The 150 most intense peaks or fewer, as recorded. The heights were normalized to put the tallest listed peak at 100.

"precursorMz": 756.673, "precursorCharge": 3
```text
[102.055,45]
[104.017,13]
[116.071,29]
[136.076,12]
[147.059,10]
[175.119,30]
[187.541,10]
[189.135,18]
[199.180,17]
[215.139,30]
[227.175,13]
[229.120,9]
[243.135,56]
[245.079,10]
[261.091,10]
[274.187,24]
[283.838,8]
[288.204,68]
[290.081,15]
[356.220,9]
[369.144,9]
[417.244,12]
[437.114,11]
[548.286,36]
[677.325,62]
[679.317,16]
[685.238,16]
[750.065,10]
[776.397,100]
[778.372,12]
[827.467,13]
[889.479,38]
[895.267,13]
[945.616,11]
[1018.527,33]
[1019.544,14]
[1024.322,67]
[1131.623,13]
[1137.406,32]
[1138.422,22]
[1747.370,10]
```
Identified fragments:
- imm E, 102.055
- a1, 147.059
- y1, 175.119
- internal LL-CO, 199.180
- internal EL-CO, 215.139
- internal LL, 227.175
- internal VE, 229.120
- internal EL, 243.135
- internal EM, 261.091
- y2, 274.187
- b2, 290.081
- internal ELL, 356.220
- y3, 417.244
- b3, 437.114
- y4, 548.286
- y5, 677.325
- y6, 776.397
- y7, 889.479
- b7, 895.267
- y8, 1018.527
- b8, 1024.322
- b9, 1137.406
Matches: {"C[+71.0371]DM[+15.9949]VDDEELLELVEME[+14.0157]VR": "35%"}
Observed mass: 2266.997 Da

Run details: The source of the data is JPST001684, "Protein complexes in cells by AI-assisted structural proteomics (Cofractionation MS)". The sample analysed here came from Bacillus subtilis subsp. subtilis str. 168. Conditions of this sample: strain: 168. The peptides come from proteins digested with trypsin. The measurements were made on Q Exactive.